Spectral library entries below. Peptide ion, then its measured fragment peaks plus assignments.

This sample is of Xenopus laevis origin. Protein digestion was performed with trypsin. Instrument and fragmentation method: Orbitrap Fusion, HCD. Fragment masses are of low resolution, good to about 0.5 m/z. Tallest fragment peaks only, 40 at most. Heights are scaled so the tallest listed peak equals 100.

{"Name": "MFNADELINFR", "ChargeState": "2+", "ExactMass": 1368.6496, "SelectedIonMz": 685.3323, "mz": [1117.5, 1099.5, 1093.5, 1092.6, 1091.5, 978.4, 977.4, 959.4, 945.4, 907.5, 906.4, 813.3, 812.3, 791.4, 718.5, 665.3, 662.3, 578.3, 550.2, 549.4, 449.2, 436.2, 430.1, 426.3, 419.2, 393.3, 355.1, 348.1, 279.1, 274.2, 262.2, 256.1, 251.1, 206.2, 186.2, 175.1, 172.9, 145.1, 129.1, 120.2], "rel_int": [22, 20, 19, 41, 89, 27, 43, 47, 28, 22, 66, 21, 74, 47, 21, 78, 32, 24, 20, 24, 42, 26, 19, 19, 20, 30, 34, 31, 31, 36, 25, 49, 100, 34, 25, 27, 39, 60, 48, 73], "annotation": ["", "", "", "y_9 13C", "y_9", "y_8 13C", "y_8", "", "", "y_7 13C", "y_7", "", "", "y_6", "", "", "y_5", "", "", "y_4", "", "y_3", "", "", "y_3-NH3", "b_3", "", "", "b_2", "", "", "", "a_2", "", "", "y_1", "", "", "", "F immonium"]}
P(correct): 99%

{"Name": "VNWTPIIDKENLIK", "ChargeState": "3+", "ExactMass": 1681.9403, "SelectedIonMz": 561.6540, "mz": [1183.7, 1182.7, 1009.5, 973.5, 972.6, 879.5, 878.5, 859.5, 792.5, 764.3, 711.3, 693.4, 642.5, 633.5, 616.4, 612.5, 592.3, 591.7, 544.4, 504.4, 501.3, 499.4, 487.2, 375.0, 373.1, 355.2, 327.2, 301.2, 299.2, 273.1, 245.1, 244.1, 217.1, 214.2, 186.0, 169.1, 159.1, 147.2, 130.1, 129.2], "rel_int": [38, 53, 29, 28, 57, 21, 68, 27, 26, 25, 47, 27, 38, 26, 29, 29, 70, 76, 33, 47, 42, 41, 21, 28, 24, 21, 21, 42, 29, 29, 38, 77, 100, 51, 42, 99, 57, 50, 63, 42], "annotation": ["y_10 13C", "y_10", "", "y_8 13C", "y_8", "", "", "y_7", "y_13^2+", "", "b_6", "b_6-H2O", "y_11^2+", "y_11-H2O^2+", "y_5", "", "", "y_10^2+", "", "", "b_4", "", "y_4 or y_8^2+", "", "y_3 or y_6^2+", "y_3-H2O", "", "", "", "", "", "", "", "b_2", "a_2", "", "W immonium", "y_1", "", "y_1-H2O"]}
P(correct): 99%

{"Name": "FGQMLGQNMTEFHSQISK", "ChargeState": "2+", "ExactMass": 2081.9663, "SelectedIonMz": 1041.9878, "mz": [1619.8, 1508.7, 1507.6, 1506.7, 1489.7, 1488.8, 1341.7, 1322.7, 1321.6, 1243.0, 1239.3, 1238.3, 1208.5, 1207.5, 1076.5, 1033.6, 1009.2, 976.5, 975.5, 928.5, 924.5, 923.7, 876.5, 847.4, 846.4, 810.7, 700.3, 699.3, 562.3, 532.2, 464.2, 401.2, 347.2, 333.1, 237.1, 234.1, 220.1, 166.1, 147.1, 129.1], "rel_int": [18, 26, 61, 57, 19, 22, 18, 28, 31, 20, 20, 19, 20, 24, 33, 31, 21, 21, 19, 18, 20, 17, 24, 17, 22, 21, 17, 38, 32, 22, 22, 19, 24, 100, 36, 29, 21, 21, 21, 51], "annotation": ["y_14", "", "y_13 13C", "y_13", "", "y_13-H2O", "", "y_11 13C", "y_11", "", "", "", "y_10 13C", "y_10", "y_9", "", "", "", "y_8", "", "", "", "b_8", "", "y_7", "y_14^2+", "y_6 13C", "y_6", "y_5", "", "b_4", "", "y_3", "b_3", "", "y_2", "", "", "y_1", "y_1-H2O"]}
P(correct): 99%